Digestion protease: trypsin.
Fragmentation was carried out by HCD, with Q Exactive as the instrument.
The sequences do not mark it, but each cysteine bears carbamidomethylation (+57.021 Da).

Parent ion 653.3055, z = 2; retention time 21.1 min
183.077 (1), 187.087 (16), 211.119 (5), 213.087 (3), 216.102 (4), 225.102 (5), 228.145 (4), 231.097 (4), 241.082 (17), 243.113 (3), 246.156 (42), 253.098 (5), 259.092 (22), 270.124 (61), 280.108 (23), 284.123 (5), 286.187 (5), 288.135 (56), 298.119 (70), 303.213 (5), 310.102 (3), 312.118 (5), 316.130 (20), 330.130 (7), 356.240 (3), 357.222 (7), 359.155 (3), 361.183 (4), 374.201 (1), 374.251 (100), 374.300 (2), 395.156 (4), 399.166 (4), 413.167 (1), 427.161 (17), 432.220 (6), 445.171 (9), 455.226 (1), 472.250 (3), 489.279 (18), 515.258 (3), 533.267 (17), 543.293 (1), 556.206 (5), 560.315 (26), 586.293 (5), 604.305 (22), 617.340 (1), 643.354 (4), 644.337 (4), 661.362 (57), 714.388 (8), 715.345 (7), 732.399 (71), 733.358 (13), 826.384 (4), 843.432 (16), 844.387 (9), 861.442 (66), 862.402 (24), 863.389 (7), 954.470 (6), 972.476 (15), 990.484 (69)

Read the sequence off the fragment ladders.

The precursor, m/z 653.3055 with charge state 2+, has neutral mass 1304.596 Da.

y series, C-terminal end first, starting from the mass of water plus a proton (19.018):
y2 303.213: +284.195 = a gap that fits K + R (order open)
y3 374.251: +71.038 = A
y4 489.279: +115.028 = D
y5 560.315: +71.036 = A
y6 661.362: +101.047 = T
y7 732.399: +71.037 = A
y8 861.442: +129.043 = E
y9 990.484: +129.042 = E
Whole peptide (MH+) minus the last y ion: 315.12 = a gap that fits E + W (order open)

The b-ion series, read from the N-terminus, with a start of 1.007 (one proton):
b2 316.130: +315.123 = a gap that fits E + W (order open)
b3 445.171: +129.041 = E

These singly charged ions give only part of the sequence: [315.123]EEATADA[284.195].

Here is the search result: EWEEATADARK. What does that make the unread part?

Gap 315.123 -> EW (315.122)
Gap 284.195 -> RK (284.196)
Peptide mass: 1304.600 Da (calculated).

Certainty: confident
Ions assigned:
- y3, 374.251
- y7, 732.399
- b2-H2O, 298.119
- y9, 990.484
- y8, 861.442
- y6, 661.362
- a2, 288.135
- y5, 560.315
- int(EE), 259.092
- b2, 316.130
- y4, 489.279
- b3-H2O, 427.161
- int(EE-H2O), 241.082
- y8-H2O, 843.432
- y9-H2O, 972.476
- b3, 445.171
- y7-H2O, 714.388
- int(EEA), 330.130
- y3-NH3, 357.222
- int(EEA-H2O), 312.118
- y2, 303.213
- y2-NH3, 286.187
- b4-H2O, 556.206
- int(EE-CO), 231.097
- int(AR), 228.145
- y6-H2O, 643.354
- y6-NH3, 644.337
- y4-NH3, 472.250
- y3-H2O, 356.240
- int(ATAD), 359.155
- y5-NH3, 543.293